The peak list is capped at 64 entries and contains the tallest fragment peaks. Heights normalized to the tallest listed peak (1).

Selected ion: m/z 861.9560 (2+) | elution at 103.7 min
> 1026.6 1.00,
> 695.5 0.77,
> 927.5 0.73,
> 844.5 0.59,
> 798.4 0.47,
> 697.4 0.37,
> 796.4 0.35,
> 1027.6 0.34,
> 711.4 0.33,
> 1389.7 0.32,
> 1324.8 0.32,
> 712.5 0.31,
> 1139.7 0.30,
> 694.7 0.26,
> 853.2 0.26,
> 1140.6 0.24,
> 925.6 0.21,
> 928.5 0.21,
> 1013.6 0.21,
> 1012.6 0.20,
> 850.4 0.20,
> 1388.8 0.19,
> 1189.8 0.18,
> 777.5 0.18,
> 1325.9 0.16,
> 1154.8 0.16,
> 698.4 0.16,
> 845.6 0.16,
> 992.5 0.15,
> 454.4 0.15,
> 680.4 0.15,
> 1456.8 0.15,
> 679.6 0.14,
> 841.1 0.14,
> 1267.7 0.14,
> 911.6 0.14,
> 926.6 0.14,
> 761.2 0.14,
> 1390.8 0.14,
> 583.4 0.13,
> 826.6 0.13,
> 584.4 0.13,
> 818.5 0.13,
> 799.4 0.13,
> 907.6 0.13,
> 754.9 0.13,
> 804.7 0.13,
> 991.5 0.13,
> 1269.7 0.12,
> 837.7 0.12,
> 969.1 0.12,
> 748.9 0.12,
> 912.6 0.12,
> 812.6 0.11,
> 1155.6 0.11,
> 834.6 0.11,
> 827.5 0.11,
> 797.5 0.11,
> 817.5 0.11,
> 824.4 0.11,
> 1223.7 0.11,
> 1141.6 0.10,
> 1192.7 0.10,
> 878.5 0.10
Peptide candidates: {"GLEVGQIVESGAEADIK(+8)": 0.99}
Modifications: a heavy SILAC label on K17
Elemental formula: C67[13C]6H123N17[15N]2O28
Share of listed intensity explained: 47%
Bonds covered: 9 of 16
Interpreted peaks: y4 = 454.4; y5 = 583.4; y7 = 711.4; y8 = 798.4; y9 = 927.5; y10 = 1026.6; y11 = 1139.7; y12 = 1267.7; y13 = 1324.8; b7 = 697.4; b8 = 796.4; b9 = 925.6; b10 = 1012.6; b13 = 1269.7; b7-NH3 = 680.4; parent-H2O^2 = 853.2; b7 13C = 698.4; b8 13C = 797.5; y8 13C = 799.4; b9 13C = 926.6; y9 13C = 928.5; y10 13C = 1027.6; y13 13C = 1325.9

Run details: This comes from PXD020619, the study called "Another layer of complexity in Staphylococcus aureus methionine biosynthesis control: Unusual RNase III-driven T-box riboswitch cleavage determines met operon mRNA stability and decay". The origin of the sample is Staphylococcus aureus subsp. aureus str. Newman. Protease for the digest: trypsin. Acquired with CID fragmentation. Expect fragment mass errors of up to 0.5 m/z.